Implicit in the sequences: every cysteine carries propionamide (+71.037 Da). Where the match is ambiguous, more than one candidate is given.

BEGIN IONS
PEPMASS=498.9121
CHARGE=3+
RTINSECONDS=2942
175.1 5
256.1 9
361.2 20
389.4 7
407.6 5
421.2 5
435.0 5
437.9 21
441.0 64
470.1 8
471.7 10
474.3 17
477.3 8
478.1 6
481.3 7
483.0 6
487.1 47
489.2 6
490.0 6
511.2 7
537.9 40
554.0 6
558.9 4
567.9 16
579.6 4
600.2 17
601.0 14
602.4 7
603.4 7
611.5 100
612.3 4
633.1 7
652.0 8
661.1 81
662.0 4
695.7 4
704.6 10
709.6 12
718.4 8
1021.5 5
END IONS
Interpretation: SSVM[Oxidation]SIRDEIADR 99%
Molecular formula: C59H103N19O24S | Calculated monoisotopic mass: 1493.7144 Da | Intensity explained: 69% | Bonds covered: 7 of 12 | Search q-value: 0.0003 | Species: Clostridioides difficile
Matched peaks: 256.1 = b3-H2O, 361.2 = y3, 389.4 = b7++, 421.2 = b4, 437.9 = y7++ or b8-H2O++, 441.0 = y11+++, 470.1 = y12+++, 474.3 = y4, 511.2 = b9++, 537.9 = y9++, 558.9 = b10-H2O++, 567.9 = b10++, 602.4 = y10-H2O++, 611.5 = y10++, 661.1 = y11++ or b12++, 704.6 = y12++, 718.4 = y6, 1021.5 = b9

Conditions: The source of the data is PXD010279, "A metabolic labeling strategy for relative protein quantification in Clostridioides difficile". Biological source: Clostridioides difficile 630. Recorded for this sample: strain: 630Δerm; material: cells; extract: cytosolic protein fraction; medium: brain heart infusion (BHI) complex medium; time: late exponential phase; internal standard: 15N-labelled cells grown on 15N-CDCM. The proteins underwent trypsin digestion. The instrument was LTQ Orbitrap Velos, and the fragmentation method was CID. Low-resolution MS/MS; allow 0.5 m/z on fragment masses.